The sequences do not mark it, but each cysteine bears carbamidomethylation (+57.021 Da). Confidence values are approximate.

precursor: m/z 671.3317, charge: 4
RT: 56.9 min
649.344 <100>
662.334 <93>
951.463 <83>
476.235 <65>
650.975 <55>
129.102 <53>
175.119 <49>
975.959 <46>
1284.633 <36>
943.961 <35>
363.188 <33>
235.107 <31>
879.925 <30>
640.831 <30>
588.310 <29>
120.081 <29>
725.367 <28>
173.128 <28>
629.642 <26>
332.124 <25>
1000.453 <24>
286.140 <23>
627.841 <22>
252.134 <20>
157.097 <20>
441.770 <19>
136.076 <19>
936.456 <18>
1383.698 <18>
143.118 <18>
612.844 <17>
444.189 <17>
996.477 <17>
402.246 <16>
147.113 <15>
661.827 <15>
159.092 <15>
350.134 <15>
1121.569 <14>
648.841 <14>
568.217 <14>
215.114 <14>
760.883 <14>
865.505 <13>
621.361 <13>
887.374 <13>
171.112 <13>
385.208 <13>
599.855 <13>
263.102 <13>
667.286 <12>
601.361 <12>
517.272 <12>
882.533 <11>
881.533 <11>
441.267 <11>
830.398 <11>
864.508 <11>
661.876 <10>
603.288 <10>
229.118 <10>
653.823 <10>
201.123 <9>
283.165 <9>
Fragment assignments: imm F at 120.081, a2 at 129.102, imm Y at 136.076, internal GL-28 at 143.118, b2 at 157.097, internal GL at 171.112, internal SL-28 at 173.128, y1 at 175.119, internal SL at 201.123, internal LD at 229.118, internal FS at 235.107, internal DF at 263.102, internal GLD at 286.140, internal DFS-18 at 332.124, internal DFS at 350.134, y6^2+ at 363.188, b4 at 385.208, y3 at 402.246, y8^2+ at 476.235, y4 at 517.272, internal PGM[+15.9949]EH at 568.217, y5 at 588.310, y17^3+ at 650.975, internal PGM[+15.9949]EHV at 667.286, y6 at 725.367, y13^2+ at 760.883, y17-64^2+ at 943.961, y8 at 951.463, y17^2+ at 975.959, y10 at 1121.569, y11 at 1284.633, y12 at 1383.698
Peptide: VGLDFSLPGM[+15.9949]EHVYGIPEHADNLR (0.99)
Chemical formula: C119H180N32O37S
Precursor error: +2.6 ppm
Explained intensity: 57%
Backbone bonds with an ion: 13 of 23
Protein match: Neutral alpha-glucosidase AB (GANAB, Q14697)
Location: 244-267
Organism: Homo sapiens
Neutral mass: 2681.298 Da
Order not shown by the fragments: V1-G2, L3-D4, F5-L7, P8-E11, G15-I16, P17-E18, N22-L23

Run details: The sample under study is from Homo sapiens. The sample: clinical group: histologically normal; time: adult; material: natural killer cells; extract: basic reversed-phase peptide fractionation; method: basic reversed-phase fractionation, LTQ Orbitrap Elite; fraction: 25. Acquired with HCD fragmentation.